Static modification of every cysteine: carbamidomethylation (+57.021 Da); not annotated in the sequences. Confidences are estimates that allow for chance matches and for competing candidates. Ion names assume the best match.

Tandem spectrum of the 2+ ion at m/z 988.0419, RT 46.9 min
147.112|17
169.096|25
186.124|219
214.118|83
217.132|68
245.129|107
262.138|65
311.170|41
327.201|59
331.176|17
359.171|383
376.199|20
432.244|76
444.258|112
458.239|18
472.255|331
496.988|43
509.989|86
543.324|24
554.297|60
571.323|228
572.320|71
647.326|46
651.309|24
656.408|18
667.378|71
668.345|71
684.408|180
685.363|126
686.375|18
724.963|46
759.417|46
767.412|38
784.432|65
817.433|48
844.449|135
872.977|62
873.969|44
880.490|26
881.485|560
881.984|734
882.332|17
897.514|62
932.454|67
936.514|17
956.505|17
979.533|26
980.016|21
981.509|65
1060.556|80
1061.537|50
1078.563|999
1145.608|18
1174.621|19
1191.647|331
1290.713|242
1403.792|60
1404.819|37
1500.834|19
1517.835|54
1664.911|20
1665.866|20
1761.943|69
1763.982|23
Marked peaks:
1078.56	y(10)
881.98	y(16)++ M+1
881.49	y(16)++
359.17	PFN internal
472.26	PFNI internal
1191.65	y(11)
1290.71	y(12)
571.32	PFNIV internal
186.12	a(2)
684.41	PFNIVL internal
844.45	y(8)
685.36	b(6)
245.13	PF internal
214.12	b(2)
1060.56	y(10)-H2O
432.24	y(4)
668.35	b(6)-NH3
1761.94	y(16)
217.13	PF-CO internal
981.51	y(9)
262.14	y(2)
784.43	b(7)
897.51	b(8)
872.98	y(16)-NH3++
1403.79	y(13)
327.20	NIV internal
1517.84	y(14)
1061.54	y(10)-NH3
647.33	PHGNQL internal
759.42	y(14)++
311.17	b(3)
767.41	b(7)-NH3
979.53	parent-NH3++
880.49	b(8)-NH3
1664.91	y(15)
1174.62	y(11)-NH3
458.24	b(4)
147.11	y(1)
Putative peptide: NVPFNIVLPHGNQLGIDK 99%
Modifications: none; Elemental formula: C90H143N25O25; Precursor error: +0.3 ppm; Share of listed intensity explained: 86%; Bond coverage: 12 of 17; Organism: Homo sapiens; Neutral mass: 1974.069 Da; Order taken from the database: N1-V2, G11-L14, G15-I16

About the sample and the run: Sampled organism(s): Homo sapiens. Proteins were digested with trypsin. Ions fragmented via HCD.